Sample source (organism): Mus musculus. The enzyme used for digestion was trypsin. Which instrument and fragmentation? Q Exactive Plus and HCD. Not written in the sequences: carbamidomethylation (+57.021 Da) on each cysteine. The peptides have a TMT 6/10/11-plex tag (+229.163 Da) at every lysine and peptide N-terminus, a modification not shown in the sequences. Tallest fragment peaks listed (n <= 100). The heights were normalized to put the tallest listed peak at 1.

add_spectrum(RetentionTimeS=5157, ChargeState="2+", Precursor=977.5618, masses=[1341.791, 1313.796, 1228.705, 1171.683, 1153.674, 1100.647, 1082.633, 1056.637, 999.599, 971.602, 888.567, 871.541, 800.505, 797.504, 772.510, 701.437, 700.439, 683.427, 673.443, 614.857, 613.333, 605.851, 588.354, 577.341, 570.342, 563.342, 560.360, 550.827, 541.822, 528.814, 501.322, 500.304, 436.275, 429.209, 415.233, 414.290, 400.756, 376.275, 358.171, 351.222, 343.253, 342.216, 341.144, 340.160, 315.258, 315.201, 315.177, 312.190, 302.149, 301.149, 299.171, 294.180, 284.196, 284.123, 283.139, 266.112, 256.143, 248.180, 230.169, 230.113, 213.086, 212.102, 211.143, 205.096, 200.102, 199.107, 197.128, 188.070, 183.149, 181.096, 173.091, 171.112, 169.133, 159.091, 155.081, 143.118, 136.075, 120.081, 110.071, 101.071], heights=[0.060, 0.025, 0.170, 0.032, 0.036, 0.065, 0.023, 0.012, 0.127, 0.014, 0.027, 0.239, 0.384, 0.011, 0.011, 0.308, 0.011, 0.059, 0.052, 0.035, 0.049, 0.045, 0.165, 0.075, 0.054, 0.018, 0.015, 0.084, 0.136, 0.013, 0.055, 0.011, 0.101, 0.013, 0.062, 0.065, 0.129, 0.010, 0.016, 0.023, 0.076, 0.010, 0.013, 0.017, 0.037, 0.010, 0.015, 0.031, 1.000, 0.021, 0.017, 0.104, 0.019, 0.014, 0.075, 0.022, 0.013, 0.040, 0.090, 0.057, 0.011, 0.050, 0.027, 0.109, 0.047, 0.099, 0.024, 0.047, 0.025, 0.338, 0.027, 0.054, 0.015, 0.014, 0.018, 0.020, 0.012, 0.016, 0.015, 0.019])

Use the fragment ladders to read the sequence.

A neutral mass of 1953.109 Da follows from the precursor at m/z 977.5618 with charge 2+.

y series from the C-terminal end, starting value H2O + H+ (19.018):
y1 205.096: +186.078 = W
y2 302.149: +97.053 = P
y3 415.233: +113.084 = L/I
y5 613.333: +198.100 = a gap, perhaps P + T
Whole peptide (MH+) minus the last y ion: 1340.78 = an unresolved gap

b series (read from the N-terminus; start 1.007, a proton):
b1 343.253: +342.246 = L/I with the terminal +229.16
b2 414.290: +71.037 = A
b3 501.322: +87.032 = S
b4 588.354: +87.032 = S
b5 701.437: +113.083 = L/I
b6 800.505: +99.068 = V
b7 871.541: +71.036 = A
b8 999.599: +128.058 = Q
b9 1100.647: +101.048 = T
b10 1171.683: +71.036 = A
b11 1228.705: +57.022 = G
b12 1341.791: +113.086 = L/I

These steps get as far as LASSLVAQTAGL[198.100 Da]LPW, leaving the gaps open. Read L as L or I.

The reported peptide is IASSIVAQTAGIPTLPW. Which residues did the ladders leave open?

PT weighs 198.100, for the gap of 198.100.
Peptide mass: 1953.114 Da (calculated).

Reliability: 0.99
Peak annotations: 101.071 immonium Q; 143.118 internal VA-28; 155.081 internal TA-18; 159.091 immonium W; 171.112 internal VA; 173.091 internal TA; 181.096 internal PT-18; 183.149 internal IP-28; 199.107 internal PT; 200.102 internal AQ; 205.096 y1; 211.143 internal IP; 212.102 internal QT-18; 230.113 internal QT; 230.169 whole tag; 283.139 internal AQT-18; 284.196 internal IVA; 294.180 internal IPT-18; 299.171 internal VAQ; 301.149 internal AQT; 302.149 y2; 312.190 internal IPT; 315.258 a1; 343.253 b1; 358.171 internal QTAG; 414.290 b2; 415.233 y3; 501.322 b3; 560.360 a4; 570.342 b4-18; 588.354 b4; 613.333 y5; 673.443 a5; 683.427 b5-18; 701.437 b5; 772.510 a6; 800.505 b6; 871.541 b7; 971.602 a8; 999.599 b8; 1082.633 b9-18; 1100.647 b9; 1153.674 b10-18; 1171.683 b10; 1228.705 b11; 1313.796 a12; 1341.791 b12